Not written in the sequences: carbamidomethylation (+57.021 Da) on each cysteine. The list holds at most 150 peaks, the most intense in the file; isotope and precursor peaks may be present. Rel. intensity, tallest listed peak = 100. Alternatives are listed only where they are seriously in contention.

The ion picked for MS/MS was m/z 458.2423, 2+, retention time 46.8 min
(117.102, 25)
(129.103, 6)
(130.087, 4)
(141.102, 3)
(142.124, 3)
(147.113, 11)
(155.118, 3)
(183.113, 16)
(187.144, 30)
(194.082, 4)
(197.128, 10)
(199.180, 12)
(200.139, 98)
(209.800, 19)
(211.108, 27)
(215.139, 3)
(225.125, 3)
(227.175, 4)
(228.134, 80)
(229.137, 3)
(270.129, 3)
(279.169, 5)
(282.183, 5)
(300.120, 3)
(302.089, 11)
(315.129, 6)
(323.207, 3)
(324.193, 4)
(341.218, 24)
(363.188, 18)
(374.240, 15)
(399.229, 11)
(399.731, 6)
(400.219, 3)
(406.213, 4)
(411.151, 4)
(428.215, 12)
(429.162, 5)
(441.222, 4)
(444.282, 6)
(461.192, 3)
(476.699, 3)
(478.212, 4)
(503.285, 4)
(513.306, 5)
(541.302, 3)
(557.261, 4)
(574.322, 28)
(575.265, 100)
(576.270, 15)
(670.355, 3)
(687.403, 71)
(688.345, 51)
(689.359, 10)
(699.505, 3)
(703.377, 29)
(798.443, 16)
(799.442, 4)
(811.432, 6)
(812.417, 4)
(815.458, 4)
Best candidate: NLLPDSEK
Estimated confidence: 0.99
Next best: -
Modifications: none
Elemental formula: C39H66N10O15
Calculated monoisotopic mass: 914.4709 Da
Intensity explained: 54%
Backbone bonds with an ion: 5 of 7
Protein's organism: Liquorilactobacillus hordei
Neutral mass: 914.470 Da
Labelled peaks: [(147.11, "y1"), (363.19, "y3"), (478.21, "y4"), (575.27, "y5"), (688.35, "y6"), (228.13, "b2"), (341.22, "b3"), (129.10, "y1-H2O"), (130.09, "y1-NH3"), (461.19, "y4-NH3"), (557.26, "y5-H2O"), (211.11, "b2-NH3"), (323.21, "b3-H2O"), (324.19, "b3-NH3"), (200.14, "a2"), (199.18, "internal-LL-CO"), (227.18, "internal-LL"), (300.12, "internal-PDS"), (429.16, "internal-PDSE"), (229.14, "b2 iso1"), (576.27, "y5 iso1")]
Probable co-eluting peptide: VQLAENIK/2 at m/z 457.77, with y3 374.24, y4 503.29, y5 574.32, y6 687.40, y7 815.46

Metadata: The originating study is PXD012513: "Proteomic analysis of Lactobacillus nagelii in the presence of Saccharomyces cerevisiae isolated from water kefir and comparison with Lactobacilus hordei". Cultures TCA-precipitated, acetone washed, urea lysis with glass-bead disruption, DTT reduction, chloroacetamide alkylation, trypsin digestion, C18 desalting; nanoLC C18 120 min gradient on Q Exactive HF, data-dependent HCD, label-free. Experimental condition: organism: Liquorilactobacillus hordei; strain: TMW 1.1822; material: whole culture cells; treatment: none (single culture); time: 10 hour; medium: water kefir medium. Proteolysis: trypsin. Acquired on Q Exactive HF with HCD.